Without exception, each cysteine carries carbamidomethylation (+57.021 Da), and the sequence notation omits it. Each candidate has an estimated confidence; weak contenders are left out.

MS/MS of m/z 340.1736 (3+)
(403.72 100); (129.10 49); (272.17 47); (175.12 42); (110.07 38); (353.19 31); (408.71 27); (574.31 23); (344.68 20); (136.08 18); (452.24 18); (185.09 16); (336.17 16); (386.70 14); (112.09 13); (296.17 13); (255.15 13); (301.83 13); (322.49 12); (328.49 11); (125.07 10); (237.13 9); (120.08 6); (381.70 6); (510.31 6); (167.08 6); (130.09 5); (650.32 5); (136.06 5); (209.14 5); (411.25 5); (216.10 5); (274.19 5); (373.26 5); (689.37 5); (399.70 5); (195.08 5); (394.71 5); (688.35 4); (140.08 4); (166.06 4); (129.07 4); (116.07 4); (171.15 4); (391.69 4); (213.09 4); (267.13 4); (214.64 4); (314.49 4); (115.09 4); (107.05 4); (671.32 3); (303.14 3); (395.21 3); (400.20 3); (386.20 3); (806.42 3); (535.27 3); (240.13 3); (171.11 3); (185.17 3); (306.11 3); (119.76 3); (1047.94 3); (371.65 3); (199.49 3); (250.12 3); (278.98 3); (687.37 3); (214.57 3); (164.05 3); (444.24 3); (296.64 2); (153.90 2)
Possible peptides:
1) DPTNYRPR (0.99)
Modified residues: none
Monoisotopic mass: 1017.4992 Da
Mass error: -0.2 ppm
Intensity explained: 54%
Bonds covered: 7 of 7
Residues whose order the peaks leave open: none
Assignments: immonium R-17 = 112.09, immonium Y = 136.08, y1 = 175.12, a2 = 185.09, b2-18 = 195.08, b2 = 213.09, y3(2+) = 214.64, int TN = 216.10, y2-17 = 255.15, y2 = 272.17, y4(2+) = 296.17, y7(3+) = 301.83, y5-17(2+) = 344.68, y5(2+) = 353.19, y6-18(2+) = 394.71, y6(2+) = 403.72, y3-17 = 411.25, y7(2+) = 452.24, int TNYR = 535.27, y4-17 = 574.31, y5-17 = 688.35, y6 = 806.42

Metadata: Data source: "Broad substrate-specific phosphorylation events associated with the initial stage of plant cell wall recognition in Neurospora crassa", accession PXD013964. This sample is of Neurospora crassa origin. Experimental condition: strain: FGSC 2489; genotype: wild type; medium: Vogel's salts, pre-grown on 2% sucrose; treatment: D-galacturonic acid + L-rhamnose; dose: 1 mM each; time: 2 minute. The peptides come from proteins digested with trypsin. MS/MS acquired on Q Exactive.